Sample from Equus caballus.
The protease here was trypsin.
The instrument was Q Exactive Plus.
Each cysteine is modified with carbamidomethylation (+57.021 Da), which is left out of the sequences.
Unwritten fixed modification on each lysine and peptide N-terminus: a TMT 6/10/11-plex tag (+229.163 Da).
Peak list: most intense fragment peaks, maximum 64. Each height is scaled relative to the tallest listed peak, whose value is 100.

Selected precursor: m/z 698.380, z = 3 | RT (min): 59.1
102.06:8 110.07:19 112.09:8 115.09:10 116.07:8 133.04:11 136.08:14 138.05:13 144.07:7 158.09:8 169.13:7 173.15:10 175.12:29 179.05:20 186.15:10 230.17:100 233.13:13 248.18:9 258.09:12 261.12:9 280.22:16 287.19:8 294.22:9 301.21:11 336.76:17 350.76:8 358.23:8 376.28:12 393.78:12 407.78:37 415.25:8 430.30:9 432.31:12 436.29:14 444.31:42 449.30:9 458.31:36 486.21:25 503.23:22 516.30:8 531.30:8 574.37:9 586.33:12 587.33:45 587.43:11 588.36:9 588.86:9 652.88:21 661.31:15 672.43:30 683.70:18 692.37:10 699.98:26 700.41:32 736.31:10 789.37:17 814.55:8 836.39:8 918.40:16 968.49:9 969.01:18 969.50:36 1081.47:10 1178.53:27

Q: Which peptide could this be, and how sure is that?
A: KINTPYEQGTPCAR (99%)

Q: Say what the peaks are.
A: 230.17 tag ion | 407.78 b3^2+ | 458.31 b4^2+ | 175.12 y1 | 1178.53 y10 | 486.21 y4-NH3 | 503.23 y4 | 652.88 b7^2+ | 789.37 y7 | 918.40 y8 | 661.31 y6 | 136.08 imm. Y | 587.43 b1 | 133.04 imm. C(cam) | 1081.47 y9 | 692.37 precursor-H2O^3+ | 588.86 b6^2+ iso1 | 449.30 b4-H2O^2+ | 588.36 b6^2+ | 294.22 b1^2+ | 158.09 y1-NH3 | 814.55 b3 | 350.76 b2^2+ | 102.06 imm. E | 112.09 imm. R-NH3

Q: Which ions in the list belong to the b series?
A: b1, b2, b3, b4, b6 and b7.

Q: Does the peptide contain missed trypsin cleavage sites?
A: 1 skipped, after K1.

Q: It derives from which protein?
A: Cysteine-rich secretory protein 3 (CRISP3, O19010), residues 180 to 193 (not unique: other genes encoding it, 1).

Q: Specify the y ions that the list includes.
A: y1, y4, y6, y7, y8, y9 and y10.